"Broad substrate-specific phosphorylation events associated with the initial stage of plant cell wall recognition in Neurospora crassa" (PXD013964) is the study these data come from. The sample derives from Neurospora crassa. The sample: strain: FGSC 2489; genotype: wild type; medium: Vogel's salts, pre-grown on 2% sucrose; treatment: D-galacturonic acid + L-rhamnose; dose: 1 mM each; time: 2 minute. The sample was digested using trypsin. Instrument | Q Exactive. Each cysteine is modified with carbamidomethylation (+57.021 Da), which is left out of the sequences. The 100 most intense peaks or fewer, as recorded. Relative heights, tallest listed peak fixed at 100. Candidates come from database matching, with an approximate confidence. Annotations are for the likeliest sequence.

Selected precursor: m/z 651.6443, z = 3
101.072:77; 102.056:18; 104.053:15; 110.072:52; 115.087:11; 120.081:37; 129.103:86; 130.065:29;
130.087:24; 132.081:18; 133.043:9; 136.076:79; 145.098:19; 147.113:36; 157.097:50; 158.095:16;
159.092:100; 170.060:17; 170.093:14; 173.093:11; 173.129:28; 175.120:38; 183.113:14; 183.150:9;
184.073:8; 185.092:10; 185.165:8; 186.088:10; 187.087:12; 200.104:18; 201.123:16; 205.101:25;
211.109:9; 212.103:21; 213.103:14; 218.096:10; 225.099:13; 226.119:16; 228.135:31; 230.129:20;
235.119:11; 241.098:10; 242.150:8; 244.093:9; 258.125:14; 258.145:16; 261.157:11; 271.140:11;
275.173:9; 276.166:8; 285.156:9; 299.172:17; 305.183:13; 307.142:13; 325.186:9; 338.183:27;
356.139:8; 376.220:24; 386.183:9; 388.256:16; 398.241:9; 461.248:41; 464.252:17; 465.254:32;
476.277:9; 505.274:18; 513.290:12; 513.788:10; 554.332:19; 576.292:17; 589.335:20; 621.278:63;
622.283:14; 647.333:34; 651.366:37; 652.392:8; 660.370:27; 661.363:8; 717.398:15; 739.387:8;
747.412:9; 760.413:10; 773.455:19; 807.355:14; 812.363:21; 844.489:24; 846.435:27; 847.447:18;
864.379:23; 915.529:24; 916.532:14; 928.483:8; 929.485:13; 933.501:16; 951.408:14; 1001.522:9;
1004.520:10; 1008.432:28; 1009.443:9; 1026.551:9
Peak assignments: 159.092 (Imm-W), 136.076 (Imm-Y), 101.072 (Imm-Q), 621.278 (y5), 461.248 (y4), 175.120 (y1), 228.135 (GGL internal), 1008.432 (y9), 846.435 (b8), 864.379 (y7), 554.332 (b6), 102.056 (Imm-E), 464.252 (b9-H2O++), 158.095 (y1-NH3), 717.398 (b7), 622.283 (y5 isotope), 951.408 (y8), 807.355 (y6), 133.043 (Imm-C(cam)), 1009.443 (y9 isotope), 928.483 (b9-NH3), 276.166 (y2)
Candidate: KPTGGLYEVGSGWCGQTR, probability 0.99
Modified residues: only the fixed ones; Elemental formula: C84H129N25O27S; Monoisotopic mass: 1951.9210 Da; Error: -5.1 ppm; Share of listed intensity explained: 33%; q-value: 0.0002; From protein: Peroxisomal hydratase-dehydrogenase-epimerase (fox-2, Q01373); Precursor neutral mass: 1951.911 Da; Order taken from the database: K1-L6, G15-Q16